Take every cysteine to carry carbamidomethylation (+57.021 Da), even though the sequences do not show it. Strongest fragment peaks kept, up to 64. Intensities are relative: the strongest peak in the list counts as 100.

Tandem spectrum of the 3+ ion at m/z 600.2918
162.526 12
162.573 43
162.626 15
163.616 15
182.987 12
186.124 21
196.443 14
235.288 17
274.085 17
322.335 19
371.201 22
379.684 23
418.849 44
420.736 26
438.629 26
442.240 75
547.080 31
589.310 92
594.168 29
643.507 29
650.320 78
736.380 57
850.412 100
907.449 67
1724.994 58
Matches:
#1 GKAAGS(ph)LNLGNFFASHK (prob. 0.90)
Molecular formula: C77H120N23O25P | Precursor mass error: -1.5 ppm | Explained intensity: 46% | Stretches of unproven order: G1-K2, A3-L9, S15-K17
What each peak is: 186.124: b2 | 371.201: y3 | 442.240: y4 | 589.310: y5 | 736.380: y6 | 850.412: y7 | 907.449: y8

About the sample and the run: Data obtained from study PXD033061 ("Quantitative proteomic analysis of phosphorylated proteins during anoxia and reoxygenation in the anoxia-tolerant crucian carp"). Sample organism: Carassius carassius. Sample conditions: material: brain; extract: phosphopeptides (TiO2 enrichment). Digest: trypsin. Instrument used: Q Exactive.